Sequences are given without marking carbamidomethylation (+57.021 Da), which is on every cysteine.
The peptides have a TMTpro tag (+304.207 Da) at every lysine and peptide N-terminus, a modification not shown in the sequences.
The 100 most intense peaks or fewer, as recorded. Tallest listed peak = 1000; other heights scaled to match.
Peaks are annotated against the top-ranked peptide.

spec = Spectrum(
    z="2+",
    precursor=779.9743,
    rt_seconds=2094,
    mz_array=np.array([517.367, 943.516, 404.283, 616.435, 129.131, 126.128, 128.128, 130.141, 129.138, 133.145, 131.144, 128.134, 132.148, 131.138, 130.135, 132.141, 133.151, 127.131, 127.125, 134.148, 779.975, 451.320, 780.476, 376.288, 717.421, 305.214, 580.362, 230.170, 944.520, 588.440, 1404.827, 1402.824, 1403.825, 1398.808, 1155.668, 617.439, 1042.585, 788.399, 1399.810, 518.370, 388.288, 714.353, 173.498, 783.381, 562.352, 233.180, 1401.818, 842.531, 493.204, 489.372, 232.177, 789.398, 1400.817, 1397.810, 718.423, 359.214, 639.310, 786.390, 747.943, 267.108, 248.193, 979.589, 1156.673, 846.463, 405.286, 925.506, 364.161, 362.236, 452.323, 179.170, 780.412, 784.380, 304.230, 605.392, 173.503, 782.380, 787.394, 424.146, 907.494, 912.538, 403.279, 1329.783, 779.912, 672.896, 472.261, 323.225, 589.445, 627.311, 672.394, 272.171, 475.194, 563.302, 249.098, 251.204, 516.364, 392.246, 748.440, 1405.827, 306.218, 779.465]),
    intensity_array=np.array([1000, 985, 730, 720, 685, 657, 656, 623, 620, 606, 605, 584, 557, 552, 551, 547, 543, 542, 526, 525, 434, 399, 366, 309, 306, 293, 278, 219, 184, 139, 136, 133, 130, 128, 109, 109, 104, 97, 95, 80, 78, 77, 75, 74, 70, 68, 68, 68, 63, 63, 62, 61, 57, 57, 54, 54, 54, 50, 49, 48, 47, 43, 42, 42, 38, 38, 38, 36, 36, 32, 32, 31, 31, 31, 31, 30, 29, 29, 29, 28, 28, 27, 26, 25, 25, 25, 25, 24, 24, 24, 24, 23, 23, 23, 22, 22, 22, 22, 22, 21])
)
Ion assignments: 451.320 = y1; 580.362 = y2; 717.421 = y3; 846.463 = y4; 943.516 = y5; 472.261 = y5^2+; 1042.585 = y6; 1155.668 = y7; 404.283 = b1; 517.367 = b2; 616.435 = b3; 842.531 = b5; 979.589 = b6; 562.352 = y2-H2O; 925.506 = y5-H2O; 376.288 = a1; 489.372 = a2; 588.440 = a3; 779.975 = parent^2+; 249.098 = internal-EH-H2O; 267.108 = internal-EH; 364.161 = internal-PEH; 493.204 = internal-PEHE; 305.214 = cleaved tag; 126.128 = reporter ion; 127.125 = reporter ion; 127.131 = reporter ion; 128.128 = reporter ion; 128.134 = reporter ion; 129.131 = reporter ion; 129.138 = reporter ion; 130.135 = reporter ion; 130.141 = reporter ion; 131.138 = reporter ion; 131.144 = reporter ion; 132.141 = reporter ion; 132.148 = reporter ion; 133.145 = reporter ion; 133.151 = reporter ion; 134.148 = reporter ion; 306.218 = cleaved tag isotope; 405.286 = b1 isotope; 452.323 = y1 isotope; 518.370 = b2 isotope; 589.445 = a3 isotope; 617.439 = b3 isotope; 718.423 = y3 isotope; 780.476 = parent^2+ isotope; 944.520 = y5 isotope; 1156.673 = y7 isotope
Matches: {"VLVPEHEK": "almost certain, 99%"}
Mods: only the fixed ones | Calculated mass: 1557.9376 Da | Precursor error: -2.3 ppm | Cleavages seen: 7 of 7 | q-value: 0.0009 | Taxon: Rattus norvegicus | Precursor neutral mass: 1557.934 Da

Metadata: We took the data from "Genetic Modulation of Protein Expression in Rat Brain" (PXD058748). This one is from Rattus norvegicus. Conditions of this sample: material: whole brain. Proteolysis: trypsin. The instrument in this experiment was Orbitrap Fusion; ions were fragmented by HCD.